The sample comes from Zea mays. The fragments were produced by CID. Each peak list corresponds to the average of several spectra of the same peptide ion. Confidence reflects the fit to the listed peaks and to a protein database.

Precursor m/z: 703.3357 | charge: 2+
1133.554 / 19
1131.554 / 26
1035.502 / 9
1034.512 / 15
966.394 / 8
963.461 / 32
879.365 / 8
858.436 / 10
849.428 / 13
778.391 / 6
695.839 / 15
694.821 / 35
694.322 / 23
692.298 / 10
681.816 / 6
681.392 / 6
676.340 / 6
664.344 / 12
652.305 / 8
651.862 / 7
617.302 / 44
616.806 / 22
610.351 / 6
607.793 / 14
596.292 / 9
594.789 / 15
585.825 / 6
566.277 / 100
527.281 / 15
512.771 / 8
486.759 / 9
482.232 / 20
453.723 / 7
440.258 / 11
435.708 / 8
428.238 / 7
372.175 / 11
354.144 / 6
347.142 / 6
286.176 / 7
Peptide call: [Acetyl]-MTPAGGANHSPAPR [confident]
Modifications: acetylation on the N-terminus
Formula: C58H92N20O19S
Theoretical neutral mass: 1404.6568 Da
Explained intensity: 63%
Backbone bonds with an ion: 10 of 13
Order not shown by the fragments: P11-R14
Fragment assignments: {"b3-H2O": 354.144, "y4": 440.258, "y9^2+": 453.723, "y10^2+": 482.232, "y5": 527.281, "y12^2+": 566.277, "y13-H2O^2+": 607.793, "y13^2+": 616.806, "y6": 664.344, "p-H2O^2+": 694.322, "p-NH3^2+": 694.821, "y7": 778.391, "y8": 849.428, "b9": 879.365, "y10": 963.461, "b10": 966.394, "y11": 1034.512, "y11 iso1": 1035.502, "y12": 1131.554}